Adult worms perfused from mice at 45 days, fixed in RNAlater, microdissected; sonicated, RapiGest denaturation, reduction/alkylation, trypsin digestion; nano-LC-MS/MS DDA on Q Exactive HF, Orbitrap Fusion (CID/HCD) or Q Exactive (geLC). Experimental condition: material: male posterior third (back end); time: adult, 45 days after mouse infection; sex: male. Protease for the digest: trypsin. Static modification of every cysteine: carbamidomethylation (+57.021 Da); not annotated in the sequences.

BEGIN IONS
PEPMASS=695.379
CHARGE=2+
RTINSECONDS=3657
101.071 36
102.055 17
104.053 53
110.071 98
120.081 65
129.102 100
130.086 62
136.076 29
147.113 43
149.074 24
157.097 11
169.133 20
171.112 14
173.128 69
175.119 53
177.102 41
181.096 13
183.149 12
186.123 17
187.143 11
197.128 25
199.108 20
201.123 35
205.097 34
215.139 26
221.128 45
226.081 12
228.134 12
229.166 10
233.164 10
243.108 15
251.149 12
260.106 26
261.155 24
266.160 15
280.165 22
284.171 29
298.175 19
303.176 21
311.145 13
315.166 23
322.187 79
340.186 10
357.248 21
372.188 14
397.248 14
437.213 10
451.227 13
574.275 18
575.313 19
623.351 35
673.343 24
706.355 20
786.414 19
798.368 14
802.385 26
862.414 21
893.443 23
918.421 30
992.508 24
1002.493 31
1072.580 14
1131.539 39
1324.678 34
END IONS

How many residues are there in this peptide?
Length: 12 residues.

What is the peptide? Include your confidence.
GFLTGKYPEIHK - high, 99%

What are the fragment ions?
102.055 imm E
110.071 imm H
120.081 imm F
129.102 y1-H2O
130.086 y1-NH3
136.076 imm Y
147.113 y1
177.102 a2
205.097 b2
266.160 y2-H2O
284.171 y2
340.186 PEI internal
623.351 y5
786.414 y6
1072.580 y9
Likely also present: MQESLEVHDFR, 2+, precursor 695.82. Ions: y1 175.119, b2 260.106, y2 322.187, y3 437.213, y4 574.275, y5 673.343, y6 802.385, y8 1002.493, y9 1131.539